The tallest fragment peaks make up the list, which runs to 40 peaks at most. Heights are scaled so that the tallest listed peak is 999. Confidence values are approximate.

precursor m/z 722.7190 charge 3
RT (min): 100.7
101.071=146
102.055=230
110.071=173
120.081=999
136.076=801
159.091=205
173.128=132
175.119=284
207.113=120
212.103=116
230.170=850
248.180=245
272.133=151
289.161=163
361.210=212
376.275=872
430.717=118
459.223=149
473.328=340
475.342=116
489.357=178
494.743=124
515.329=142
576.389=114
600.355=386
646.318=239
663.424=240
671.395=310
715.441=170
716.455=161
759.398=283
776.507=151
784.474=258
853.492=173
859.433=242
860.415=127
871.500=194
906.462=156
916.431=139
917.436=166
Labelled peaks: 175.12: y1 | 289.16: y2 | 646.32: y5 | 759.40: y6 | 906.46: y7 | 600.36: b3 | 671.40: b4 | 784.47: b5 | 871.50: b6 | 272.13: y2-NH3 | 853.49: b6-H2O | 101.07: immonium Q | 102.06: immonium E | 120.08: immonium F | 230.17: tag ion
Best match: [TMT6plex]-QLEALSFNQFLEEVNR, probability 0.99
Intensity explained: 46%
Bond coverage: 9 of 15
Protein: Apolipoprotein B (APOB, E1BNR0)
Location: 2394-2409
Order not fixed by the main ion series: Q1-E3, F7-Q9, E12-V14
Apparently also in the isolation window: [TMT6plex]-ANWEEGAASELLSSLK[TMT6plex], charge 3, m/z 721.73; its peaks: 376.28: y1 | 489.36: y2 | 576.39: y3 | 663.42: y4 | 776.51: y5 | 916.43: b6

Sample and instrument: The material is from Bos taurus. Sample details: strain: Holstein; material: blood plasma. The digestion used trypsin. The spectra were recorded on Q Exactive Plus.